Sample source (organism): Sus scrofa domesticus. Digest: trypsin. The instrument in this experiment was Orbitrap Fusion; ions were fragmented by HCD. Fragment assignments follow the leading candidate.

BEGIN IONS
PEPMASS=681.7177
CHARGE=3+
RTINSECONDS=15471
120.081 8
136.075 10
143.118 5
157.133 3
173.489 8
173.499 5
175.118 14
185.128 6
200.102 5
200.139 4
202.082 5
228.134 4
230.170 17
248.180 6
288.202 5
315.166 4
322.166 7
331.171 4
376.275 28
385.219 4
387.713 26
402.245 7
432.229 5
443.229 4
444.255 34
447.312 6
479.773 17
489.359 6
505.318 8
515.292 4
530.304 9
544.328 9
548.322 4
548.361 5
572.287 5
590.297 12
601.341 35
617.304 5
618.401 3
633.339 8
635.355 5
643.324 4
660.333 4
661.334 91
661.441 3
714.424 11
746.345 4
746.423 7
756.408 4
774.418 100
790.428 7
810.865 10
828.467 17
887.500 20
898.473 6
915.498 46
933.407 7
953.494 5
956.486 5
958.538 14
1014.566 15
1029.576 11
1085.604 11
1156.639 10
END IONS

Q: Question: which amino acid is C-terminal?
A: R (arginine).

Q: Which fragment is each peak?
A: y1 at 175.118, y2 at 288.202, y3 at 402.245, y4 at 530.304, y5 at 601.341, y6 at 714.424, y7 at 828.467, y8 at 915.498, y9 at 1014.566, y10 at 1085.604, y11 at 1156.639, b2 at 432.229, b4 at 590.297, b5 at 661.334, b6 at 774.418, b7 at 887.500, b8 at 958.538, b9 at 1029.576, y3-NH3 at 385.219, y8-NH3 at 898.473, b4-H2O at 572.287, b5-H2O at 643.324, b6-H2O at 756.408, a5 at 633.339, a6 at 746.423, internal AI-CO at 157.133, internal AI at 185.128, internal AQ at 200.102, internal NI-CO at 200.139, internal SN at 202.082, internal NI at 228.134, internal SNI at 315.166, cleaved tag at 230.170

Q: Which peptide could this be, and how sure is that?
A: (tmt)-SDGTAILAAVSNIAQNIR
ID confidence: confident
Probable co-eluting peptide: (tmt)-SINPDEAVAYGAAVQAAILSGDK(tmt) (4+, m/z 680.37): y1 at 376.275, b3 at 544.328, y3 at 548.322, y4 at 635.355, b7 at 956.486